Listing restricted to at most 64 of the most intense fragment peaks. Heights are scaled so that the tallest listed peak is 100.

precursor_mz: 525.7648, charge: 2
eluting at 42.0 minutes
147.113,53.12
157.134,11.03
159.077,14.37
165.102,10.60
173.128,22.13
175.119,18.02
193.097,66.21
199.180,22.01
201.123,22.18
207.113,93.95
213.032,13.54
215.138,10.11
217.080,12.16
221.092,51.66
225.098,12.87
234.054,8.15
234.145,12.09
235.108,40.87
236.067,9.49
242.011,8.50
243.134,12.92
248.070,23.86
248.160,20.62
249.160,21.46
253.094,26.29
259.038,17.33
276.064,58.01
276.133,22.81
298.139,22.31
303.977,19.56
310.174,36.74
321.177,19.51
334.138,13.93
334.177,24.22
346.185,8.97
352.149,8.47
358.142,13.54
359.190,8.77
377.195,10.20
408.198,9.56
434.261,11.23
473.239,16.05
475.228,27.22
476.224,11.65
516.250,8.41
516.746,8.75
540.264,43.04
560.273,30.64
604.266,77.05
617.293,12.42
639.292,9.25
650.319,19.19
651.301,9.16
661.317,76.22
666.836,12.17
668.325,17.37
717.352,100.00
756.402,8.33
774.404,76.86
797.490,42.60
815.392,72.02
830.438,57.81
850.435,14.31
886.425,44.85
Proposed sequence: GYLLEENGR, 99%
Mods: none
Formula: C45H71N13O16
Precursor mass error: +0.8 ppm
Intensity explained: 25%
Cleavages seen: 6 of 8
Protein's organism: Bos taurus
Precursor neutral mass: 1049.515 Da
Stretches of unproven order: G1-Y2, N7-G8
What each peak is: 175.119 = y(1)+, 193.097 = a(2)+, 221.092 = b(2)+, 334.177 = b(3)+, 346.185 = y(3)+, 475.228 = y(4)+, 604.266 = y(5)+, 717.352 = y(6)+, 830.438 = y(7)+

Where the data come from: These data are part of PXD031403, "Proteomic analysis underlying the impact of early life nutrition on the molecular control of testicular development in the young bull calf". Sample: Bos taurus. Protein cleavage by trypsin. These are HCD spectra acquired on Q Exactive.